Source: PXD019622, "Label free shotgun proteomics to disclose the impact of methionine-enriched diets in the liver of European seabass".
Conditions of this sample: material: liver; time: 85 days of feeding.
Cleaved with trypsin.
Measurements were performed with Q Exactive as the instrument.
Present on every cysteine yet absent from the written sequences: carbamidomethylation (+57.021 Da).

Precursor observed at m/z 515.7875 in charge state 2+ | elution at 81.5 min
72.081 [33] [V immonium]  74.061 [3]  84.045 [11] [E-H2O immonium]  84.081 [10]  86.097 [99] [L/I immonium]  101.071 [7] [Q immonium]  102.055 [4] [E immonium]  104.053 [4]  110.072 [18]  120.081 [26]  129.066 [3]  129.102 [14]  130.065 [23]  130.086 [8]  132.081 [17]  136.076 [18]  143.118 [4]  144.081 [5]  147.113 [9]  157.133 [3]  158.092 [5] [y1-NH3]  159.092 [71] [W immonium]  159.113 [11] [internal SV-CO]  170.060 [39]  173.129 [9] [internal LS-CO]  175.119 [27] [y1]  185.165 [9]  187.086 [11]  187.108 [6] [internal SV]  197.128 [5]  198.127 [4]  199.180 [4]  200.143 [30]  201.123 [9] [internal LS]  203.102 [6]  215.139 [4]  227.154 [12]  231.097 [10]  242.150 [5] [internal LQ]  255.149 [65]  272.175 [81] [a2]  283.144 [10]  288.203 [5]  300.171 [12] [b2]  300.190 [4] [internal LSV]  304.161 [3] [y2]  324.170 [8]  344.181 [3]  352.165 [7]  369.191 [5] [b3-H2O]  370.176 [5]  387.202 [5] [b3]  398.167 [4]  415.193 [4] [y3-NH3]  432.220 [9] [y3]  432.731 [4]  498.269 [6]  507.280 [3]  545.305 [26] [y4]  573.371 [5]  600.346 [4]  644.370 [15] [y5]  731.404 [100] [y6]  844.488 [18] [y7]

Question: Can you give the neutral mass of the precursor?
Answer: 1029.560 Da, the result of (m/z minus 1.00728) times 2.

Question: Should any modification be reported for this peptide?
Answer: None.

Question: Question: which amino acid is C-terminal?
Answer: Arginine (R).

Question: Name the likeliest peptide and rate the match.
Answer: WLSVLQER [very strong, 99%]

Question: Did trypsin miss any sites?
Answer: No site was missed.

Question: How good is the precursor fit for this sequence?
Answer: That is an error of -0.3 ppm, since the calculated m/z is 515.7876.

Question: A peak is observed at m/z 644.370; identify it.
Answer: m/z 644.370 is identified as y5, representing the last 5 residues (VLQER), charge 1+.